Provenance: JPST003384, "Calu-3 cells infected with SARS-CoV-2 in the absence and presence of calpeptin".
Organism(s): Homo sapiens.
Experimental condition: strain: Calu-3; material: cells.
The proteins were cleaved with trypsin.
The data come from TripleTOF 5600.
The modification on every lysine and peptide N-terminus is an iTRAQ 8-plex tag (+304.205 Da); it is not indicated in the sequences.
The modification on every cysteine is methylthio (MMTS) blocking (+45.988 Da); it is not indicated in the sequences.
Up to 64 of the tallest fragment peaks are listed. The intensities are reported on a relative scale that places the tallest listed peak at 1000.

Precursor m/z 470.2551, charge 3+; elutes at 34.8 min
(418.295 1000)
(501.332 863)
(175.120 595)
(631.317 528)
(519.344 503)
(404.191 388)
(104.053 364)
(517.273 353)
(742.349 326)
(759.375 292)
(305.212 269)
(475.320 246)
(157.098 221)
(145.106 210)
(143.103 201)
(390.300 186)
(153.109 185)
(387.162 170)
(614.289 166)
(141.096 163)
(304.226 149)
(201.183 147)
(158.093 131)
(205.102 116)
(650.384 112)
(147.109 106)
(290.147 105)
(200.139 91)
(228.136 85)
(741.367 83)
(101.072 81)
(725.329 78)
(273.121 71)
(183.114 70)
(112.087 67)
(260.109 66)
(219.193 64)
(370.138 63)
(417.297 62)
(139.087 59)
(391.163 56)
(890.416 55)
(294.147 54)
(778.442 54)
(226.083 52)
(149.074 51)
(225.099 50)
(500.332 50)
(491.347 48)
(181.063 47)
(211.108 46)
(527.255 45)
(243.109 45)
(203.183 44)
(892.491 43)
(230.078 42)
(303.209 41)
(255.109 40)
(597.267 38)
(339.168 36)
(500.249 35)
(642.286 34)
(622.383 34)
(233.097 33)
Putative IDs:
1) ITMQNLNDR 50%
2) LTMQNLNDR 50%
Mass alone cannot separate the I and L versions.
Matched peaks (top candidate): y1+ (175.120); y2+ (290.147); y3+ (404.191); y4+ (517.273); y5+ (631.317); y6+ (759.375); y7+ (890.416); b1+ (418.295); b2+ (519.344); b3+ (650.384); b4+ (778.442); b5+ (892.491); y1-NH3+ (158.093); y2-NH3+ (273.121); y3-NH3+ (387.162); y4-NH3+ (500.249); y5-NH3+ (614.289); y6-H2O+ (741.367); y6-NH3+ (742.349); b2-H2O+ (501.332); a1+ (390.300); a2+ (491.347); a3+ (622.383); int. NL-CO (200.139); int. TM-CO (205.102); int. NL (228.136); int. ND (230.078); int. TM (233.097); int. QN (243.109); immonium Q (101.072); immonium M (104.053); immonium R-NH3 (112.087); whole tag (305.212)